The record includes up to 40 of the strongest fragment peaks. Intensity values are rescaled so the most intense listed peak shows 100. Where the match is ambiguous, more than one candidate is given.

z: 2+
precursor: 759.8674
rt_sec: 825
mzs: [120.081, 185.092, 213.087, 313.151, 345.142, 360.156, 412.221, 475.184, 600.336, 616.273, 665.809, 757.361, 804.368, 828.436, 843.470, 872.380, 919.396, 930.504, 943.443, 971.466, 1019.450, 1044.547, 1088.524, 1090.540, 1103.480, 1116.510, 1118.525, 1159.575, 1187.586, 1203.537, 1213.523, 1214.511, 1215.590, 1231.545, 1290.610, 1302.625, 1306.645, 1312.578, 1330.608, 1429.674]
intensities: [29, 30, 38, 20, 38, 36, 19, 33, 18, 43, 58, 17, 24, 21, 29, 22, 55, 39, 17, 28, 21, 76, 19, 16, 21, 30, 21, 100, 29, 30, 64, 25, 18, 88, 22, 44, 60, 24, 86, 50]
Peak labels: y(6) (600.336); y(8) +SR (843.470); y(9) +S (930.504); y(10) +N (1044.547); y(11) +D (1159.575); y(12) +F (1306.645); b(2) +DP (213.087); b(3) +F (360.156); b(4) +D (475.184); b(8) (919.396); b(10) +PS (1103.480); b(11) +Q (1231.545); b(11) 2+ (616.273); b(12) +V (1330.608); b(12) 2+ (665.809); b(13) +V (1429.674); b(11)-H2O (1213.523); b(11)-NH3 (1214.511); a(2) (185.092); a(11) (1203.537); int(PSQ) (313.151); int(PSQV) (412.221); F immonium (120.081)
First choice: DPFDNSSRPSQVVA
Assignment confidence: almost certain
Formula: C64H99N19O24 | Mass error: +6.1 ppm | Backbone bonds with an ion: 10 of 13 | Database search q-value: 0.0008 | Order taken from the database: D1-P2, S7-R8, P9-S10

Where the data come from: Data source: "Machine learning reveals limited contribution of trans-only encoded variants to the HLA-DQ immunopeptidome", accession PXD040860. Sample origin: Homo sapiens. Protease treatment was omitted before the peptides were measured. Acquired on TripleTOF 5600.